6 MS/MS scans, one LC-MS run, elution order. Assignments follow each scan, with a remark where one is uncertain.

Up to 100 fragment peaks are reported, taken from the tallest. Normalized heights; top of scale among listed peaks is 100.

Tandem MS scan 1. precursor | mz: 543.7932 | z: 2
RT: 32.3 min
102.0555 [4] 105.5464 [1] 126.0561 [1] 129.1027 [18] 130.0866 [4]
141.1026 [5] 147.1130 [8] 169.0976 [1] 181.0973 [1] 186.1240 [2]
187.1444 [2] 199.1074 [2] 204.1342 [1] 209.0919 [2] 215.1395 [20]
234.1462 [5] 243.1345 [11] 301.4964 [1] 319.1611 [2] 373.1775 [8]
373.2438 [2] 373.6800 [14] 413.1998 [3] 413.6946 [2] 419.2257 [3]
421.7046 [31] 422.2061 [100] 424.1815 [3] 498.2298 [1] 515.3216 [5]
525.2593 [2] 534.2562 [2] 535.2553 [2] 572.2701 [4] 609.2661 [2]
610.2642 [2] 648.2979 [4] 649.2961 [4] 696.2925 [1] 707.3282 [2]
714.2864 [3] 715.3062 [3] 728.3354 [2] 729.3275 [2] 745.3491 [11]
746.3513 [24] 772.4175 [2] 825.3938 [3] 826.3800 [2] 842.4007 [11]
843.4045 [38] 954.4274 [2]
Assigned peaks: 147.11 = y1 +K; 234.15 = y2 +S; 515.32 = y5 +PLA; 772.42 = y8 +AAD; 572.27 = b5; 129.10 = y1-18; 130.09 = y1-17; 102.06 = immonium E
Suggested sequence: K(cam)EAADPLASK
Assignment confidence: 35%
Other contenders: none in contention
Measured neutral mass: 1085.572 Da

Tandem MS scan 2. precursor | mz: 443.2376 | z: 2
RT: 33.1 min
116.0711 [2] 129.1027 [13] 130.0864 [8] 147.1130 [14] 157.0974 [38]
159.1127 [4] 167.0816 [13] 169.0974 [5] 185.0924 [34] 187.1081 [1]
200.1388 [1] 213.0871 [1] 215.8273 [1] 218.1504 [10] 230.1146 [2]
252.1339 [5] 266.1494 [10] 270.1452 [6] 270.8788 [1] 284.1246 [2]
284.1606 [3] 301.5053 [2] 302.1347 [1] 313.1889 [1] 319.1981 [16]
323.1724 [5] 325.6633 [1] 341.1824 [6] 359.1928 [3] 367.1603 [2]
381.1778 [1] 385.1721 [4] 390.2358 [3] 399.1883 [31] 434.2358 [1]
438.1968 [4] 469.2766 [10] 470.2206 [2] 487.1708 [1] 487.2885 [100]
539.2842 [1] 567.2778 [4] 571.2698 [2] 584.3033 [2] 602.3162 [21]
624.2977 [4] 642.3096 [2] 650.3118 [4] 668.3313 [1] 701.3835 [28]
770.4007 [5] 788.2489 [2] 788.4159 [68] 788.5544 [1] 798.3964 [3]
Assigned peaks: 147.11 = y1 +K; 218.15 = y2 +A; 319.20 = y3 +T; 390.24 = y4 +A; 487.29 = y5 +P; 602.32 = y6 +D; 701.38 = y7 +V; 788.42 = y8 +S; 185.09 = b2 +PS; 284.16 = b3 +V; 399.19 = b4 +D; 567.28 = b6 +PA; 668.33 = b7 +T; 129.10 = y1-18; 130.09 = y1-17; 200.14 = y2-18; 187.11 = y4-17(2+); 469.28 = y5-18; 584.30 = y6-18; 770.40 = y8-18; 167.08 = b2-18; 266.15 = b3-18; 381.18 = b4-18; 650.31 = b7-18; 157.10 = a2; 539.28 = a6; 434.24 = prec-18(2+); 169.10 = int. PA; 213.09 = int. DP; 252.13 = int. PAT-18; 270.15 = int. PAT; 284.12 = int. DPA; 302.13 = int. SVD; 341.18 = int. PATA; 385.17 = int. DPAT
Suggested sequence: PSVDPATAK
Assignment confidence: 99%
Other contenders: none in contention
Modifications: none
Precursor error: +0.3 ppm
Cleavages seen: 8 of 8
Measured neutral mass: 884.461 Da

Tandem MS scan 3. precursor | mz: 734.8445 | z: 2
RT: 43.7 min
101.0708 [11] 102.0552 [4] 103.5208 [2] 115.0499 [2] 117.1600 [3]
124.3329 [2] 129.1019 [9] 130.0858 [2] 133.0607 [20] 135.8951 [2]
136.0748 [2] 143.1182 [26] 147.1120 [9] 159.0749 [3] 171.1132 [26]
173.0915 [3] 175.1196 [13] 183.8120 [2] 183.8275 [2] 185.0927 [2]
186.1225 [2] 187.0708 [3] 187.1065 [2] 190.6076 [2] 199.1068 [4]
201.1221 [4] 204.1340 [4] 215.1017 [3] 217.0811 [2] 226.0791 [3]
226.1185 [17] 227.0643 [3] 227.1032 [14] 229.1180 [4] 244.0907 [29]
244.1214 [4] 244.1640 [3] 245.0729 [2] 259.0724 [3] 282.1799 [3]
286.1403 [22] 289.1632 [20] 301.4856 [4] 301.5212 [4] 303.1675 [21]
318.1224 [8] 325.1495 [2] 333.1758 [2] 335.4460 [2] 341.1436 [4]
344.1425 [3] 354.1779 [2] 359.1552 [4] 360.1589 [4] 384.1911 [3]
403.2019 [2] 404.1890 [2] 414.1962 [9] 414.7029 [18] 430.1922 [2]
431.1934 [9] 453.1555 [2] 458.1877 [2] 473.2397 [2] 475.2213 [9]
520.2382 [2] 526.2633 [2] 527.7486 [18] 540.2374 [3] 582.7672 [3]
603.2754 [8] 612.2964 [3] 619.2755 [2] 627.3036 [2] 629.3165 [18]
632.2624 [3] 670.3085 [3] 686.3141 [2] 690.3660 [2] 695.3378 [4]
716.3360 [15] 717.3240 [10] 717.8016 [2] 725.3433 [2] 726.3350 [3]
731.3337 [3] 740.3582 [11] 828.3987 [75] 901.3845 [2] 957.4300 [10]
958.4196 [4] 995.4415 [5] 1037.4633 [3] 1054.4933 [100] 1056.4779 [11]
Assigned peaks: 175.12 = y1 +R; 289.16 = y2 +N; 404.19 = y3 +D; 475.22 = y4 +A; 603.28 = y5 +Q; 731.33 = y6 +Q; 828.40 = y7 +P; 414.70 = y7(2+); 957.43 = y8 +E; 1054.49 = y9 +P; 527.75 = y9(2+); 171.11 = b2 +GL; 286.14 = b3 +D; 414.20 = b4 +Q; 1037.46 = y9-17; 582.77 = y10-18(2+); 143.12 = a2; 725.34 = prec-18(2+); 159.07 = int. AD-28; 187.07 = int. AD; 199.11 = int. PE-28; 201.12 = int. LD-28; 226.12 = int. QP; 227.10 = int. PE; 229.12 = int. LD; 244.09 = int. DQ; 341.14 = int. DQP; 354.18 = int. PQQ; 101.07 = immonium Q; 102.06 = immonium E
Suggested sequence: GLDQPEPQQADNR isolated at M+1
Assignment confidence: 99%
Other contenders: none in contention
Modifications: none
Cleavages seen: 11 of 12
Measured neutral mass: 1467.674 Da (M+1 peak)

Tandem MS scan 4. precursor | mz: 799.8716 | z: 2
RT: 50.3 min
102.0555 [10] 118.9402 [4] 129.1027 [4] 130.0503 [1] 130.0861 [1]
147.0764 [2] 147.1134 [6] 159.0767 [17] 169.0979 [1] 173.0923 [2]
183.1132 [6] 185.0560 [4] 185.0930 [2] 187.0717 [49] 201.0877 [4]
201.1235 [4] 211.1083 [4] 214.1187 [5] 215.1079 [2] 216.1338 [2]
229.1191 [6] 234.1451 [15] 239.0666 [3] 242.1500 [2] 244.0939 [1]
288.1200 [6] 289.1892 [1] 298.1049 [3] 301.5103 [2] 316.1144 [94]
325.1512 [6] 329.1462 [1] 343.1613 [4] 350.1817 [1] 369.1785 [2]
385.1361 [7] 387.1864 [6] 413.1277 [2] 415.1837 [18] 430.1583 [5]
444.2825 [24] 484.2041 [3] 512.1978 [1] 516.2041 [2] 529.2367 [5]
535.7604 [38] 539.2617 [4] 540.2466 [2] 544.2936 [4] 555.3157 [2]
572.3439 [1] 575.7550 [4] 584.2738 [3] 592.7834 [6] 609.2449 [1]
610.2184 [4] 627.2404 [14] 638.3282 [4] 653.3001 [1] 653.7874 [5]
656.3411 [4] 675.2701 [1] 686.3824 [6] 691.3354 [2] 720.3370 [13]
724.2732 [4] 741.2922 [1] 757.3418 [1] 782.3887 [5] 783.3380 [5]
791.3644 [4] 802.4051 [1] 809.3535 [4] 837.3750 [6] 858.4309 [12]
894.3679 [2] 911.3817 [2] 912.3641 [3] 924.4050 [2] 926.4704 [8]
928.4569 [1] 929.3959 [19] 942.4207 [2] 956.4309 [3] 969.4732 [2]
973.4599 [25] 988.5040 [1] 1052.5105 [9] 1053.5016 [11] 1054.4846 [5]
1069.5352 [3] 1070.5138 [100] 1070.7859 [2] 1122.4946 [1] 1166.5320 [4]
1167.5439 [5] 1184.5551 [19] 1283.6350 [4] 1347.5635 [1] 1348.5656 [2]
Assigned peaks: 147.11 = y1 +K; 234.15 = y2 +S; 444.28 = y4 +PI; 572.34 = y5 +Q; 686.38 = y6 +N; 858.43 = y8 +GD; 973.46 = y9 +N(deam); 1070.51 = y10 +P; 535.76 = y10(2+); 1184.56 = y11 +N; 592.78 = y11(2+); 1283.64 = y12 +V; 187.07 = b2 +DA; 316.11 = b3 +E; 415.18 = b4 +V; 129.10 = y1-18; 130.09 = y1-17; 216.13 = y2-18; 555.32 = y5-17; 956.43 = y9-17; 1052.51 = y10-18; 584.27 = y11-17(2+); 298.10 = b3-18; 512.20 = b5-17; 724.27 = b7-17; 1348.57 = b13-17; 159.08 = a2; 288.12 = a3; 387.19 = a4; 173.09 = int. AE-28; 183.11 = int. IS-18; 201.09 = int. AE; 201.12 = int. IS; 211.11 = int. EV-18; 214.12 = int. VN; 229.12 = int. EV; 325.15 = int. EVN-18; 343.16 = int. EVN; 385.14 = int. PN(deam)GD; 627.24 = int. PN(deam)GDNQ; 102.06 = immonium E
Suggested sequence: DAEVNPN(deam)GDNQPISK
Assignment confidence: 98%
Other contenders: none in contention
Modifications: deamidation on N7
Precursor error: +4.2 ppm
Cleavages seen: 11 of 14
Measured neutral mass: 1597.729 Da

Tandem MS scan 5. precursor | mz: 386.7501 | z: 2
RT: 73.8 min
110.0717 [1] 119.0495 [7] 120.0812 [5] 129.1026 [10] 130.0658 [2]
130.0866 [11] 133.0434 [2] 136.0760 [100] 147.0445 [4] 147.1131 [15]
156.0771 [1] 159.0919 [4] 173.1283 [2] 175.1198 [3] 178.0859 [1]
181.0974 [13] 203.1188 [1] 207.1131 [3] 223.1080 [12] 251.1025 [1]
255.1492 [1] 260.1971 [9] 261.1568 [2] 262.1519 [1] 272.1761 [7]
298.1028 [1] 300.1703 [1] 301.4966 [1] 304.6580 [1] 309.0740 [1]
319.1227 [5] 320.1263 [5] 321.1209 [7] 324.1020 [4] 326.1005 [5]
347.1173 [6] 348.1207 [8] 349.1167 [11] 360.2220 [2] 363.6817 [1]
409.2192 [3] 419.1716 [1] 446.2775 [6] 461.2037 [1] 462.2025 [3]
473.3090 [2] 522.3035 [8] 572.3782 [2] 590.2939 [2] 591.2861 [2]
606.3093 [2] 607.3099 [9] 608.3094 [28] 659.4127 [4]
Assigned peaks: 147.11 = y1 +K; 261.16 = y3 +GG; 360.22 = y4 +V; 473.31 = y5 +L; 572.38 = y6 +V; 659.41 = y7 +S; 129.10 = y1-18; 130.09 = y1-17; 173.13 = a2
Suggested sequence: ISVLVGGK
Assignment confidence: 45%
Other contenders: LSVIVNK, probability 40%
The evidence is split between these peptides.
Measured neutral mass: 771.486 Da

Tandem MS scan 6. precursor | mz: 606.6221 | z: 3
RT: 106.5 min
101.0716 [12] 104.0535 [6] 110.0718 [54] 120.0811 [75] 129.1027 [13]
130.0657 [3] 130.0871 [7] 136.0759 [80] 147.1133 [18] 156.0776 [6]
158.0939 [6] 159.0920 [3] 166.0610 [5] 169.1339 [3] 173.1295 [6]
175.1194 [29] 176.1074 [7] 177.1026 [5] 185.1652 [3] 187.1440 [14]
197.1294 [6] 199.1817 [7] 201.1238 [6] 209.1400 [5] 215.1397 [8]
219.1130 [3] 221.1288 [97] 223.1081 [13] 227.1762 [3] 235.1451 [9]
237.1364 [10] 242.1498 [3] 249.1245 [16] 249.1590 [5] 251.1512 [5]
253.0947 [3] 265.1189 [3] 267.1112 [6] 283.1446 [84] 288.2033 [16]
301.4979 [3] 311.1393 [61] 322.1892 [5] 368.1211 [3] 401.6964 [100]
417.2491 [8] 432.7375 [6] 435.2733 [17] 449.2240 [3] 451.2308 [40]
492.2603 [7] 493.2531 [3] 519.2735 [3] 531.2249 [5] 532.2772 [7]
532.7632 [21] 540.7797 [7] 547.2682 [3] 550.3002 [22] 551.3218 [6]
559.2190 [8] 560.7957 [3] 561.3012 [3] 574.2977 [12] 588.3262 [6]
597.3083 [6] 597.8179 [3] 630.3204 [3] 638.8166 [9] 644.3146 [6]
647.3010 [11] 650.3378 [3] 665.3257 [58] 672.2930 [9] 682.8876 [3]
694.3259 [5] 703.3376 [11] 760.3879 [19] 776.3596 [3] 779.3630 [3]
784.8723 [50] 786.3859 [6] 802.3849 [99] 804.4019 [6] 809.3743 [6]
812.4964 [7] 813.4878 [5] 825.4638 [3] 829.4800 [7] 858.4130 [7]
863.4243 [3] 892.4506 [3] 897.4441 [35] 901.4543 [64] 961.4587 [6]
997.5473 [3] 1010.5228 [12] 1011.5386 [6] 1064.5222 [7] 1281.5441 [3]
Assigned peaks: 175.12 = y1 +R; 288.20 = y2 +I; 417.25 = y3 +E; 532.28 = y4 +D; 647.30 = y5 +D; 760.39 = y6 +L; 897.44 = y7 +H; 449.22 = y7(2+); 1010.52 = y8 +L; 574.30 = y9(2+) +H; 638.82 = y10(2+) +E; 703.34 = y11(2+) +E; 784.87 = y12(2+) +Y; 858.41 = y13(2+) +F; 249.12 = b2 +TF; 158.09 = y1-17; 694.33 = y11-18(2+); 776.36 = y12-17(2+); 221.13 = a2; 559.22 = int. YEEH; 110.07 = immonium H; 120.08 = immonium F; 136.08 = immonium Y
Suggested sequence: TFYEEHLHLDDEIR isolated at M+1
Assignment confidence: 99%
Other contenders: none in contention
Modifications: none
Cleavages seen: 13 of 13
Measured neutral mass: 1816.844 Da (M+1 peak)

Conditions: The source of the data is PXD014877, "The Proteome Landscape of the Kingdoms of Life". Experimental condition: organism: Gallus gallus; fraction: high-pH fraction 7. Enzyme used for proteolysis: trypsin. The mass spectrometer used was Q Exactive, with HCD as the fragmentation method.